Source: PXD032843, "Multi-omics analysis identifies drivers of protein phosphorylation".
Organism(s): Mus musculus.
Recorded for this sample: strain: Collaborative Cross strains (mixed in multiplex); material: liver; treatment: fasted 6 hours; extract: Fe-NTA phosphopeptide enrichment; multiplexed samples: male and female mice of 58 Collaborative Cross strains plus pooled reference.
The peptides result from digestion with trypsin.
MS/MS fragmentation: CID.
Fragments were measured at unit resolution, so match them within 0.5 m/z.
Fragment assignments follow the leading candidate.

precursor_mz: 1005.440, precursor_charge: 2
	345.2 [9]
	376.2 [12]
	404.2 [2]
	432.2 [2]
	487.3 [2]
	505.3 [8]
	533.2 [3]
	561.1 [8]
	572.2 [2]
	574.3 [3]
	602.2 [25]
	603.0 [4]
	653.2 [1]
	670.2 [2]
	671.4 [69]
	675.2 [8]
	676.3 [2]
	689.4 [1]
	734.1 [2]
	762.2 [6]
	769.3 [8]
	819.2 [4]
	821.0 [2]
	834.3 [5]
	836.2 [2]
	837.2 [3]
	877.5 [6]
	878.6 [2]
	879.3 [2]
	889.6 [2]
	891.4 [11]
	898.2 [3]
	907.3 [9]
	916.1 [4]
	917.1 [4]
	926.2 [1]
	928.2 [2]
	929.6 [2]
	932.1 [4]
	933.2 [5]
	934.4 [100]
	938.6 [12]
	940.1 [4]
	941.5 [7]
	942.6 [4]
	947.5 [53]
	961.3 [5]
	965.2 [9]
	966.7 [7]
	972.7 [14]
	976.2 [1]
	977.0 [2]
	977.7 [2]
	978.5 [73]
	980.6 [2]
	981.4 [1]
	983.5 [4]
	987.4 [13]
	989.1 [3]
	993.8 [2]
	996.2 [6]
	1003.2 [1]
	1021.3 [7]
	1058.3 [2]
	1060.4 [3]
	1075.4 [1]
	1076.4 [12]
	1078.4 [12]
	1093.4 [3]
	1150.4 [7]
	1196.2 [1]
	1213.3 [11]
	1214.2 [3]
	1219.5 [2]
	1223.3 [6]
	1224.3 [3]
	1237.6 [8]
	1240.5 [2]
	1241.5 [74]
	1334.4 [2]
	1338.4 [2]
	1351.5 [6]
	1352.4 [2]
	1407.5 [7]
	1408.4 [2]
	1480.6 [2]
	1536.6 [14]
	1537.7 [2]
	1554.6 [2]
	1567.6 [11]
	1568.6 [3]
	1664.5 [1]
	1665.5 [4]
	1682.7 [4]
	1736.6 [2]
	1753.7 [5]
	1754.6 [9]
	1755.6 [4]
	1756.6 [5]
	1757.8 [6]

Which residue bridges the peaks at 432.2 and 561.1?
A gap of 128.9 fits glutamate (E), residue mass 129.0.

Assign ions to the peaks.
[(345.2, "b1"), (376.2, "y1"), (404.2, "a2"), (432.2, "b2"), (505.3, "y2"), (533.2, "a3"), (561.1, "b3"), (574.3, "y3-H3PO4"), (671.4, "y4-H3PO4"), (675.2, "b4"), (762.2, "b5"), (769.3, "y4"), (819.2, "b6"), (834.3, "y5-H3PO4"), (891.4, "y6-H3PO4"), (934.4, "b7"), (978.5, "y7-H3PO4"), (1021.3, "b8"), (1060.4, "b9-H2O"), (1076.4, "y7"), (1078.4, "b9"), (1093.4, "y8-H3PO4"), (1150.4, "y9-H3PO4"), (1237.6, "y10-H3PO4"), (1241.5, "b10"), (1351.5, "y11-H3PO4"), (1352.4, "y11-H3PO4 iso1"), (1407.5, "b12-H3PO4"), (1408.4, "b12-H3PO4 iso1"), (1480.6, "y12-H3PO4"), (1536.6, "b13-H3PO4"), (1537.7, "b13-H3PO4 iso1"), (1567.6, "y13-H3PO4"), (1568.6, "y13-H3PO4 iso1")]

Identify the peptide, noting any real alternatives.
[+229.1629]-DSENSGDSGYPS[+79.9663]EK[+229.1629] - 99%

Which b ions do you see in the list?
b1, b2, b3, b4, b5, b6, b7, b8, b9 and b10.

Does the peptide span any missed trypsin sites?
There are none.

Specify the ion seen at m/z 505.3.
m/z 505.3 is labelled y2, which refers to the last 2 residues (EK), charge 1+.

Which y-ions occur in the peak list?
y1, y2, y4 and y7.